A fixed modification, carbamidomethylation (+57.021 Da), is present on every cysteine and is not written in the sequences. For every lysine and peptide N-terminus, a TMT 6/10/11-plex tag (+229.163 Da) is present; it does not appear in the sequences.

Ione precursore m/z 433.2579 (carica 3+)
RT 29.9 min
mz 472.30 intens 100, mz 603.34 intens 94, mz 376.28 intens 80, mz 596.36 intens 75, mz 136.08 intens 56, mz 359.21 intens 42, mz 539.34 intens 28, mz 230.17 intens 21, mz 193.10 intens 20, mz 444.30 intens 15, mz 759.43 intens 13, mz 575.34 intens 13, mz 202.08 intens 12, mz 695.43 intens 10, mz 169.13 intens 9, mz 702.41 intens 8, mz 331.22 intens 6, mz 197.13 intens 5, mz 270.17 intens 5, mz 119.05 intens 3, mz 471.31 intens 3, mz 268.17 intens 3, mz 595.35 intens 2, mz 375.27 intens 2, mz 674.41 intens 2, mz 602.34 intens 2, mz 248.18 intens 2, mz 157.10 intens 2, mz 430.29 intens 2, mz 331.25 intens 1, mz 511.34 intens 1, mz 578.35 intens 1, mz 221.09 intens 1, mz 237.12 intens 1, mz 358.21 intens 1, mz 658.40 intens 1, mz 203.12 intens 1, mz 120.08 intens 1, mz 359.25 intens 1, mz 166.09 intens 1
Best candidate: EIMVGYK
Reliability: 0.99
Close rivals: none in contention
Formula: C54[13C]8H102N10[15N]2O15S | Error: +0.1 ppm | Bond coverage: 6 of 6 | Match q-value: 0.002 | Residues whose order the peaks leave open: none
Ions assigned:
mz,ion
136.08,immonium Y
157.10,VG internal
193.10,GY-CO internal
221.09,GY internal
230.17,cleaved tag
270.17,y2(2+)
331.22,a1
359.21,b1
359.25,y1-NH3
376.28,y1
444.30,a2
472.30,b2
539.34,y2
575.34,a3
578.35,y3-H2O
596.36,y3
603.34,b3
674.41,a4
695.43,y4
702.41,b4
759.43,b5

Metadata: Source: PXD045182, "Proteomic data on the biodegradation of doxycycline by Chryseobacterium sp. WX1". The biological material was derived from Chryseobacterium sp. P567. Proteins were subjected to digestion with trypsin. Instrument: Orbitrap Exploris 480, HCD.